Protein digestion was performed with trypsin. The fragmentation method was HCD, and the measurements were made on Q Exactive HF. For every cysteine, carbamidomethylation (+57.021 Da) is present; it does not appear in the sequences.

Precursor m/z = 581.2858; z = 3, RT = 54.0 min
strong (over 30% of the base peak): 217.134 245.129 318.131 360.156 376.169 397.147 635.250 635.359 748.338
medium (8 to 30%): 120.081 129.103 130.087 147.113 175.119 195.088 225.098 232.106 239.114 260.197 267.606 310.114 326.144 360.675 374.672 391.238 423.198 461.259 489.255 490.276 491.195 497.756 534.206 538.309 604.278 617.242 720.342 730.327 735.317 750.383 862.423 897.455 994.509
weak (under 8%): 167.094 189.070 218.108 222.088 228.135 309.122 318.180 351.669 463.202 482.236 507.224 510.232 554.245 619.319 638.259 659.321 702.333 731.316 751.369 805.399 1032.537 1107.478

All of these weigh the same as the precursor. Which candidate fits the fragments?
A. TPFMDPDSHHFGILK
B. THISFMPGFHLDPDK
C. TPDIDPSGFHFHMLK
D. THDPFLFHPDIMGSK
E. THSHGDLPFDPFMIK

THSHGDLPFDPFMIK, option E. Matched fragment ions of the b and y series: 2 for A, 2 for B, 3 for C, 3 for D and 21 for E.

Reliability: firm
Ions assigned: {"y_1": 147.113, "y_2": 260.197, "y_3": 391.238, "y_4": 538.309, "y_5": 635.359, "y_5^2": 318.180, "y_6": 750.383, "y_7": 897.455, "y_8": 994.509, "y_8^2": 497.756, "b_2": 239.114, "b_3": 326.144, "b_4": 463.202, "b_4^2": 232.106, "b_6": 635.250, "b_6^2": 318.131, "b_7": 748.338, "b_7^2": 374.672, "b_8^2": 423.198, "b_10": 1107.478, "b_10^2": 554.245, "y_1-18": 129.103, "y_1-17": 130.087, "b_6-18": 617.242, "b_6-18^2": 309.122, "b_7-18": 730.327, "a_7": 720.342, "int(HG-28)": 167.094, "int(HG)": 195.088, "int(PF-28)": 217.134, "int(HS)": 225.098, "int(PF)": 245.129, "int(HGD)": 310.114, "int(PFD)": 360.156, "int(PFM)": 376.169, "int(SHGD)": 397.147, "int(PFMI)": 489.255, "int(DPFM)": 491.195, "int(FDPF)": 507.224, "int(PFDPF)": 604.278, "int(PFDPFM)": 735.317, "Imm-F": 120.081}